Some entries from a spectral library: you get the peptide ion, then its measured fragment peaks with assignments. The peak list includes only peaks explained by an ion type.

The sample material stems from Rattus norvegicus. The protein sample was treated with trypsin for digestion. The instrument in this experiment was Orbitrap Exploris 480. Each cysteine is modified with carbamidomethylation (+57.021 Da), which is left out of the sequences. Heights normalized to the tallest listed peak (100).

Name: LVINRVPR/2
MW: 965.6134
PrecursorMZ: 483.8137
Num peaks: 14
175.119 74 y_1
185.165 100 a_2
213.160 47 b_2
272.172 31 y_2
371.240 11 y_3
377.737 13 y_6(2+)
427.272 11 y_7(2+)
475.301 14 prec-17(2+)
596.388 15 b_5
624.358 43 y_5-17
695.457 13 b_6
737.442 88 y_6-17
754.469 13 y_6
836.510 21 y_7-17
How sure: 99%

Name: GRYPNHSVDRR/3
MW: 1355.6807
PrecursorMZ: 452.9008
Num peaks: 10
175.119 100 y_1
197.103 15 b_2-17
331.220 55 y_2
446.897 15 prec-18(3+)
447.228 30 prec-17(3+)
572.280 11 y_9(2+)
588.289 26 b_5
615.324 9 y_5-17
980.504 11 y_8
1026.476 13 b_9
How sure: 99%